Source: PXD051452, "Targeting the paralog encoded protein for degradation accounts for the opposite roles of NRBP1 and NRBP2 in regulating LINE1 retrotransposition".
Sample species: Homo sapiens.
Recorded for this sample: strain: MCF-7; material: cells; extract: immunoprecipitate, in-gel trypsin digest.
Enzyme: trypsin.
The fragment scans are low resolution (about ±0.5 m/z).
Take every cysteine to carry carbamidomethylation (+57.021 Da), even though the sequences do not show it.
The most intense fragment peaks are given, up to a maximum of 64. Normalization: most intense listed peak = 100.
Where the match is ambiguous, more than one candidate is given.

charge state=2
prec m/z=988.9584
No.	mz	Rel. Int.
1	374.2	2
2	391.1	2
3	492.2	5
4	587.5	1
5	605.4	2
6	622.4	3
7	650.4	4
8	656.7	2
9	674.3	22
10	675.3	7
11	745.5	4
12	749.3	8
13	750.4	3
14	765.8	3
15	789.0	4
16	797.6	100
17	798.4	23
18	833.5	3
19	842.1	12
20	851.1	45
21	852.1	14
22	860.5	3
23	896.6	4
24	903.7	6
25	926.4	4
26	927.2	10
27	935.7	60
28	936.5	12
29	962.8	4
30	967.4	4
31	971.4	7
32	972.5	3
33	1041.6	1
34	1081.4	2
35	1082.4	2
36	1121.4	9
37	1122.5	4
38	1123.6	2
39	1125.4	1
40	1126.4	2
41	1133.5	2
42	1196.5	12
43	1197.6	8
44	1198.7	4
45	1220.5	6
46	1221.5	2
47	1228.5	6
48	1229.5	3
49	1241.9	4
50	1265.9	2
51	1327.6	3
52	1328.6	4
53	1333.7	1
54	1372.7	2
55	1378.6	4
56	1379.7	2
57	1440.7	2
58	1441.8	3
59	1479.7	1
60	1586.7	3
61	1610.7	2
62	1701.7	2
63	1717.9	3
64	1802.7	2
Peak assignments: 391.1 (y3), 492.2 (y4), 605.4 (y5), 622.4 (a5), 650.4 (b5), 749.3 (b6), 750.4 (b6 M+1), 842.1 (y14-18^2+), 851.1 (y14^2+), 1228.5 (y10), 1229.5 (y10 M+1), 1327.6 (y11), 1802.7 (b15)
Peptide candidates:
#1 IYPYLVM(+31.99)NDACLTESR, good, 90%
Elemental formula: C85H133N21O29S2
Calculated mass: 1975.9019 Da
Precursor mass error: +0.2 ppm
Bonds covered: 7 of 15
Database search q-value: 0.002
Neutral mass: 1975.902 Da